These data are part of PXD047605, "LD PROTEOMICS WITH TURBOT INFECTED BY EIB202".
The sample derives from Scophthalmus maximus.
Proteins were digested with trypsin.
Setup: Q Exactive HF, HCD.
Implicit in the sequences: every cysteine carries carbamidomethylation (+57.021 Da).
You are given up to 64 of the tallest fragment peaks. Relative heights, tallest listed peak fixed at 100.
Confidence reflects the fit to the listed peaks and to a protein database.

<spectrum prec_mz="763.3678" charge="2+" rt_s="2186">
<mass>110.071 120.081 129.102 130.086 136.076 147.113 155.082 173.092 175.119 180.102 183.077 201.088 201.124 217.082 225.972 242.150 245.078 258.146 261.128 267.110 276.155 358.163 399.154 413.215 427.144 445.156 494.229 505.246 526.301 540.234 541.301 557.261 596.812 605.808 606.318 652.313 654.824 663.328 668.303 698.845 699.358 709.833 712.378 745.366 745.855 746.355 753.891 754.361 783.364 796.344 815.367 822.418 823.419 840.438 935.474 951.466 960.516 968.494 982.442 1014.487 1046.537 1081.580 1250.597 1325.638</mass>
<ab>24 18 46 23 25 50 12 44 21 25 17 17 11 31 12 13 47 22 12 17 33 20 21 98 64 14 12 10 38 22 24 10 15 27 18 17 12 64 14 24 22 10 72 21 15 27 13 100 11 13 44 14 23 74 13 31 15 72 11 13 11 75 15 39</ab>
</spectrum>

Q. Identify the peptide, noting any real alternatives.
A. {"EAN(+0.98)ELQQWIHEK": "firm"}

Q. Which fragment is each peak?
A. 147.11 [y1] | 276.16 [y2] | 413.22 [y3] | 526.30 [y4] | 712.38 [y5] | 840.44 [y6] | 968.49 [y7] | 1081.58 [y8] | 541.30 [y8++] | 605.81 [y9++] | 1325.64 [y10] | 663.33 [y10++] | 698.85 [y11++] | 201.09 [b2] | 445.16 [b4] | 1250.60 [b10] | 129.10 [y1-H2O] | 130.09 [y1-NH3] | 258.15 [y2-H2O] | 822.42 [y6-H2O] | 823.42 [y6-NH3] | 951.47 [y7-NH3] | 596.81 [y9-H2O++] | 654.82 [y10-NH3++] | 183.08 [b2-H2O] | 427.14 [b4-H2O] | 540.23 [b5-H2O] | 796.34 [b7-H2O] | 173.09 [a2] | 754.36 [parent-H2O++] | 217.08 [internal N(+0.98)E-CO] | 242.15 [internal LQ] | 245.08 [internal N(+0.98)E] | 267.11 [internal HE] | 358.16 [internal N(+0.98)EL] | 110.07 [Imm-H]